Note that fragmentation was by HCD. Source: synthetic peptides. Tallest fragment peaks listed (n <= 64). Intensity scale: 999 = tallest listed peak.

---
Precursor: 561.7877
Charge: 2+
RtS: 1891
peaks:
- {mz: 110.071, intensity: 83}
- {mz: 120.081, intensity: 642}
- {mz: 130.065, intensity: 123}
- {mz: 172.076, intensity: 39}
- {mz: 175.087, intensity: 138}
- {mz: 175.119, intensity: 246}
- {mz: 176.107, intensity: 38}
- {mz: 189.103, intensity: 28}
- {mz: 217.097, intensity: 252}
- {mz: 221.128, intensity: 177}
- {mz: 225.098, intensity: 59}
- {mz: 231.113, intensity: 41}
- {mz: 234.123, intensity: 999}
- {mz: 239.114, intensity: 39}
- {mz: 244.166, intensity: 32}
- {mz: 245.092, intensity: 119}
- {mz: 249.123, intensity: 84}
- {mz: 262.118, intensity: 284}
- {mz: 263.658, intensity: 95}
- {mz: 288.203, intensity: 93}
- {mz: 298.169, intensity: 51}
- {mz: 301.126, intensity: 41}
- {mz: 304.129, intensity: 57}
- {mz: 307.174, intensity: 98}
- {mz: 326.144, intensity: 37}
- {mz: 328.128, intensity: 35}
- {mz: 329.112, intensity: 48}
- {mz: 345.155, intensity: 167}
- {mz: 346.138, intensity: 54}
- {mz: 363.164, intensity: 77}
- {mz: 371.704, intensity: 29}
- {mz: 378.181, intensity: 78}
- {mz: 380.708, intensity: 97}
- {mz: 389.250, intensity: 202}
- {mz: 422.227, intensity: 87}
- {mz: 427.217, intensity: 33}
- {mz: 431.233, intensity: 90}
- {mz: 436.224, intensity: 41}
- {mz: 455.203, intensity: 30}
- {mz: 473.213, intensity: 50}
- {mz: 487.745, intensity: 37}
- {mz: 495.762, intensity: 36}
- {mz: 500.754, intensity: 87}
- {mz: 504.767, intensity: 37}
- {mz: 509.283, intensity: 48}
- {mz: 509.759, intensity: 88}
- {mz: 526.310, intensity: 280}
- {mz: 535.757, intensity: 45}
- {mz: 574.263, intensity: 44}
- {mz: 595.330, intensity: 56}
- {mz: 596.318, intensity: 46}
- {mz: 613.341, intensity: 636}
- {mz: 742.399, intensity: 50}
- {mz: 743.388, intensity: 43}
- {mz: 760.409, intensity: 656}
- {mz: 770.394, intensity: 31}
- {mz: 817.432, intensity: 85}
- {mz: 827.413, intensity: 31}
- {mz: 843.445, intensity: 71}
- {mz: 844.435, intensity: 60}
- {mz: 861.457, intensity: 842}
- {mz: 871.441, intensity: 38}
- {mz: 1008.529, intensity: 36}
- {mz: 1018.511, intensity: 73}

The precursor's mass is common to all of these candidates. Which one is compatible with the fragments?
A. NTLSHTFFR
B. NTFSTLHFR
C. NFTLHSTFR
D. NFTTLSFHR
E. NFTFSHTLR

(E)
Compare the matched b and y ions: 3 for A, 6 for B, 9 for C, 9 for D and 15 for E.

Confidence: 0.99
Assignments:
  110.071 immonium H
  120.081 immonium F
  175.119 y1
  221.128 internal FT-CO
  225.098 internal SH
  231.113 internal FT-H2O
  234.123 a2
  239.114 internal HT
  245.092 b2-NH3
  249.123 internal FT
  262.118 b2
  263.658 y4^2
  288.203 y2
  298.169 y5-H2O^2
  307.174 y5^2
  326.144 internal SHT
  345.155 b3-H2O
  346.138 b3-NH3
  363.164 b3
  371.704 y6-H2O^2
  380.708 y6^2
  389.250 y3
  422.227 y7-H2O^2
  431.233 y7^2
  473.213 internal TFSH
  495.762 y8-H2O^2
  504.767 y8^2
  509.283 y4-NH3
  526.310 y4
  595.330 y5-H2O
  596.318 y5-NH3
  613.341 y5
  742.399 y6-H2O
  743.388 y6-NH3
  760.409 y6
  843.445 y7-H2O
  844.435 y7-NH3
  861.457 y7
  1008.529 y8